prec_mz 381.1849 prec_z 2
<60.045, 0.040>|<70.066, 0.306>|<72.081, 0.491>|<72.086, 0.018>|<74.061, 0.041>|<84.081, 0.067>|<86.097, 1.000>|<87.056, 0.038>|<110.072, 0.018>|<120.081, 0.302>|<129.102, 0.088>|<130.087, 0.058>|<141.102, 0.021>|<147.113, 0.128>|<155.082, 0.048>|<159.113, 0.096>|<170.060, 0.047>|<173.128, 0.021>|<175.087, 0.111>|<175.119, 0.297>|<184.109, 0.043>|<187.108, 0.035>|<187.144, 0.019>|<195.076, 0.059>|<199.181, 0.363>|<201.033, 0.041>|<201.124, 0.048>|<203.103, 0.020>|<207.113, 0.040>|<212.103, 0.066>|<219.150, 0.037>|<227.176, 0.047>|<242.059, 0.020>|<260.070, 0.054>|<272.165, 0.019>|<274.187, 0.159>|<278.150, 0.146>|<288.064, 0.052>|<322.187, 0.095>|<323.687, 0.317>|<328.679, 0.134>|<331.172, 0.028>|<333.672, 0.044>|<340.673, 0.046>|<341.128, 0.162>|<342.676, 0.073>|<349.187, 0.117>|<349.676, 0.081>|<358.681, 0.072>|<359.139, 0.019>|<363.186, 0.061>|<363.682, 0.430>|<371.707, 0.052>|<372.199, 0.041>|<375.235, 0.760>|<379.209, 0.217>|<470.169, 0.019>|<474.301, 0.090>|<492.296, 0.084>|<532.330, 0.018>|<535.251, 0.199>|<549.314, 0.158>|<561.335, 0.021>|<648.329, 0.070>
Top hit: C[+39.9949]GSVTVR 0.70
Peaks accounted for:
* 175.119 = y1
* 274.187 = y2
* 375.235 = y3
* 474.301 = y4
* 561.335 = y5
* 201.033 = b2
* 288.064 = b3
* 272.165 = y5-H2O 2+
* 470.169 = b5-H2O
* 260.070 = a3
* 60.045 = imm. S
* 72.081 = imm. V
* 74.061 = imm. T

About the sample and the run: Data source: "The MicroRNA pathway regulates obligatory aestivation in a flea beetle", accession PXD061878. In terms of species, the sample is from Psylliodes chrysocephalus. The sample: material: whole body, adult females (pool of 4). Protein cleavage by trypsin. Instrument: Q Exactive; fragmentation: HCD.